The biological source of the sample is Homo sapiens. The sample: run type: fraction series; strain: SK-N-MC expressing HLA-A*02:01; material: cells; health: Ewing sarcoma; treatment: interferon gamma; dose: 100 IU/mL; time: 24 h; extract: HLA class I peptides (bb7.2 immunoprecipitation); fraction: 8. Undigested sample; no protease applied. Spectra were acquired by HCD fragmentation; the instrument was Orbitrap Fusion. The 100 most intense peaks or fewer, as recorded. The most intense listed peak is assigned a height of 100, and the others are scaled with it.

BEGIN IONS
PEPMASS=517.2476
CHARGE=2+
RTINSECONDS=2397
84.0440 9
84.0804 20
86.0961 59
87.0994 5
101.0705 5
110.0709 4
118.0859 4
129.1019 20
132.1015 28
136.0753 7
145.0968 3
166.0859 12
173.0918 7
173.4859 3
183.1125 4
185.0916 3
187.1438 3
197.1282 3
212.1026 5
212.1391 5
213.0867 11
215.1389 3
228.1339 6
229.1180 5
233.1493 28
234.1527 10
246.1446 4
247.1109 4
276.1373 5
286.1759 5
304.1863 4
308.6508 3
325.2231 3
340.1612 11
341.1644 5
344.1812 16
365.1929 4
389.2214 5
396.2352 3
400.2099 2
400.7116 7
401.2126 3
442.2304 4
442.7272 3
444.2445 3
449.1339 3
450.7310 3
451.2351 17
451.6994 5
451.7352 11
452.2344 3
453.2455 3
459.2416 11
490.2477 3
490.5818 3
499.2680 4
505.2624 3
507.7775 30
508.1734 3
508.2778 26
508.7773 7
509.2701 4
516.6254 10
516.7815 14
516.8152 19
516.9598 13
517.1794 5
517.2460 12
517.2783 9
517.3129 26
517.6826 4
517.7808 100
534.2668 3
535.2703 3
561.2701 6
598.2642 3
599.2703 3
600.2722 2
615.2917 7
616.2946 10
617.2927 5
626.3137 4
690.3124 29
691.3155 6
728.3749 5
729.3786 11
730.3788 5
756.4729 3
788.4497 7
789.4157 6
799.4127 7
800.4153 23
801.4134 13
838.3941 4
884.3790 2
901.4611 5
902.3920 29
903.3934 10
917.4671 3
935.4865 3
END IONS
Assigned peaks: 132.1015 y1 +L, 344.1812 y3 +PD, 389.2214 b3 +KLM[+15.9949], 561.2701 b5 +GD, 690.3124 b6 +E, 902.3920 b8 +PD, 451.6994 b8++, 229.1180 y2-H2O, 325.2231 b3-CH4SO, 626.3137 b6-CH4SO, 838.3941 b8-CH4SO, 884.3790 b8-H2O, 517.2460 precursor++, 449.1339 int(M[+15.9949]GDE), 84.0440 immonium E-H2O, 84.0804 immonium K-NH3, 86.0961 immonium L/I, 87.0994 immonium L/I iso1, 691.3155 b6 iso1, 903.3934 b8 iso1
Candidate peptides:
* KLM[+15.9949]GDEPDL, 99%
PTMs: oxidation on M3 | Chemical formula: C43H72N10O17S | Error: +0.9 ppm | Intensity explained: 28% | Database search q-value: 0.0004 | Observed mass: 1032.481 Da
Likely interfering peptide: KM[+15.9949]PNQIATL, 2+, precursor 516.28. Ions: 233.1493 y2, 276.1373 b2, 304.1863 y3, 615.2917 b5, 728.3749 b6, 799.4127 b7